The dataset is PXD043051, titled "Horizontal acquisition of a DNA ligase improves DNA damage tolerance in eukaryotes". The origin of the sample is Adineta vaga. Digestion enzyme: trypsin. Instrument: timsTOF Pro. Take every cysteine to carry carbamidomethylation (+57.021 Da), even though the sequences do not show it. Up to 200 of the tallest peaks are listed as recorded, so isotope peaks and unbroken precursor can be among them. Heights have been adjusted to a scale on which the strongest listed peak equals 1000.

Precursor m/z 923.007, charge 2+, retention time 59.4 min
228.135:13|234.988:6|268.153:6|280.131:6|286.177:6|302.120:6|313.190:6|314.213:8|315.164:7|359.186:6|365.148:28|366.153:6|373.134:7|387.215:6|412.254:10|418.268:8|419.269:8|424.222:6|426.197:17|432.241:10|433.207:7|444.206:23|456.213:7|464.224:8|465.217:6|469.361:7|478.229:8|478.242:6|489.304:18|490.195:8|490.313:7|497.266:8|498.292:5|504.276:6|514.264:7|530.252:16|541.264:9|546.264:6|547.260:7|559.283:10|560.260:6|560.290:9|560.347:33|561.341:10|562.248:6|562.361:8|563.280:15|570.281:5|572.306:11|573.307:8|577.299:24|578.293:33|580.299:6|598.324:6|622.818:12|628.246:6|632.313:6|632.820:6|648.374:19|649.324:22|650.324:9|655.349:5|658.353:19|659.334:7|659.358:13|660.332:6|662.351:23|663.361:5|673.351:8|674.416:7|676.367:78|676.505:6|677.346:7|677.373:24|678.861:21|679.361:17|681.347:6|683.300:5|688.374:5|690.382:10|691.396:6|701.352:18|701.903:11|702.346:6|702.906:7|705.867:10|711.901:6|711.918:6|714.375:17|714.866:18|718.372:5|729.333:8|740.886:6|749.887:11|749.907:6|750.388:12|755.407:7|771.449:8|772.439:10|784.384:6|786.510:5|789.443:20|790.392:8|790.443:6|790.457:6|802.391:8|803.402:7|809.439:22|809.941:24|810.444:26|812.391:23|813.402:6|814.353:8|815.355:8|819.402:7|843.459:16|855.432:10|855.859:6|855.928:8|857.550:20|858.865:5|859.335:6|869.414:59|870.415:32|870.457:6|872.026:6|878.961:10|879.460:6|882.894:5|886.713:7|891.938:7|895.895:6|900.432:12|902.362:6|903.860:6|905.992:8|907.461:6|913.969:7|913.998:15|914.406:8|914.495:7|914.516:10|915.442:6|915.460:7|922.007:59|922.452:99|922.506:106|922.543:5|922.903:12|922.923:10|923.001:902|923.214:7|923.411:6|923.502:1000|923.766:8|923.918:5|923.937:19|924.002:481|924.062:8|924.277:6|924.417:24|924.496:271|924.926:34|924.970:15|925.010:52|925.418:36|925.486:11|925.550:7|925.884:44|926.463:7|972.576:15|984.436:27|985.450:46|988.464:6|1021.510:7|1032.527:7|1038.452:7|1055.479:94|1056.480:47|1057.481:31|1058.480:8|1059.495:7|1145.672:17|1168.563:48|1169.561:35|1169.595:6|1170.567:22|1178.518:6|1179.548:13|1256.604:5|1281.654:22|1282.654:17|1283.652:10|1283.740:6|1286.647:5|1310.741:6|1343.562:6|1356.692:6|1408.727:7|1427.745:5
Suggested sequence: VQSEKETADALLAAAISK
Posterior probability: 0.99
Other candidates: nothing close
Matched intensity: 44%
Bonds covered: 13 of 17
Protein: DUF4211 domain-containing protein (EDS130_LOCUS11458, A0A815Y4E5)
Position in protein: 418-435
Measured neutral mass: 1843.999 Da
Annotation: 418.268 y4, 489.304 y5, 560.347 y6, 786.510 y8, 857.550 y9, 972.576 y10, 809.439 y16^2, 228.135 b2, 315.164 b3, 444.206 b4, 572.306 b5, 701.352 b6, 802.391 b7, 988.464 b9, 530.252 b10^2, 1356.692 b13, 678.861 b13^2, 1427.745 b14, 714.375 b14^2, 749.887 b15^2, 426.197 b4-18, 784.384 b7-18, 855.432 b8-18, 705.867 b14-17^2, 740.886 b15-18^2, 673.351 a6, 913.998 parent-18^2, 923.001 parent^2, 573.307 b5+i, 679.361 b13^2+i, 750.388 b15^2+i, 803.402 b7+i, 809.941 y16^2+i, 810.444 y16^2+2i, 914.495 parent-18^2+i, 923.502 parent^2+i